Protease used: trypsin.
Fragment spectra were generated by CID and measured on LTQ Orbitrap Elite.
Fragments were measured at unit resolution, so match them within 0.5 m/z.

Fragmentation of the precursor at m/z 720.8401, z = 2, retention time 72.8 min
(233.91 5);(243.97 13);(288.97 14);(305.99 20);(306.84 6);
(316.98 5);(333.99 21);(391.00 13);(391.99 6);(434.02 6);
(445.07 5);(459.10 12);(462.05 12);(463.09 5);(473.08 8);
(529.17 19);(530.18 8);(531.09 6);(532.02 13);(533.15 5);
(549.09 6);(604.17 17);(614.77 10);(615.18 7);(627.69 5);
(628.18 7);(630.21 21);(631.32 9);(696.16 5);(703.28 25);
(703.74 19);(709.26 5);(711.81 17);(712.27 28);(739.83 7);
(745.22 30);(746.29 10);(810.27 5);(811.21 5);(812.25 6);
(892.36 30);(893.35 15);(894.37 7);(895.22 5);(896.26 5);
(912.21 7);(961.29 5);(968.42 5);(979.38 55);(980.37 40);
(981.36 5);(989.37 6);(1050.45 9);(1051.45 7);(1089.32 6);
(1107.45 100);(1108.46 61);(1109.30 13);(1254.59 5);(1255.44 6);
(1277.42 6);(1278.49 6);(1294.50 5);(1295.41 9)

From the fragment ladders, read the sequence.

A neutral mass of 1439.666 Da follows from the precursor at m/z 720.8401 with charge 2+.

y series from the C-terminal end, starting value H2O + H+ (19.018):
y ion 529.17: +510.15 = a gap that this step does not resolve
y ion 630.21: +101.04 = T
y ion 745.22: +115.01 = D
y ion 892.36: +147.14 = F
y ion 979.38: +87.02 = S
y ion 1050.45: +71.07 = A
y ion 1107.45: +57.00 = G
y ion 1254.59: +147.14 = F
MH+ - last y ion: 186.08 = W

b series from the N-terminal end, starting value H+ (1.007):
b2 333.99: +332.98 = a gap that could be F + W, or M(+15.99) + W
b3 391.00: +57.01 = G
b4 462.05: +71.05 = A
b5 549.09: +87.04 = S
b6 696.16: +147.07 = F
b7 811.21: +115.05 = D
b8 912.21: +101.00 = T
b ion 1294.50: +382.29 = a gap that this step does not resolve
From the end of the b ladder to the whole peptide (MH+, less water): 128.16 = K/Q

Putting the steps together: WFGASFDT[382.29](K/Q). This is not a full sequence.

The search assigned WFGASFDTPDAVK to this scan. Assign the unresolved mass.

382.29 = PDAV (calculated 382.185)
Peptide mass: 1439.672 Da (calculated).

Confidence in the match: very high
Matched peaks: a(2) = 305.99, b(2) = 333.99, b(3) = 391.00, a(4) = 434.02, b(4)-NH3 = 445.07, b(4) = 462.05, y(5) = 529.17, y(5) isotope = 530.18, b(5) = 549.09, y(12) 2+ = 627.69, y(6) = 630.21, y(6) isotope = 631.32, b(6) = 696.16, precursor-H2O 2+ = 711.81, y(7) = 745.22, y(7) isotope = 746.29, b(7) = 811.21, y(8) = 892.36, y(8) isotope = 893.35, b(8) = 912.21, y(9)-H2O = 961.29, y(9) = 979.38, y(9) isotope = 980.37, y(10) = 1050.45, y(10) isotope = 1051.45, y(11)-H2O = 1089.32, y(11) = 1107.45, y(11) isotope = 1108.46, y(12) = 1254.59, b(12)-NH3 = 1277.42, b(12)-NH3 isotope = 1278.49, b(12) = 1294.50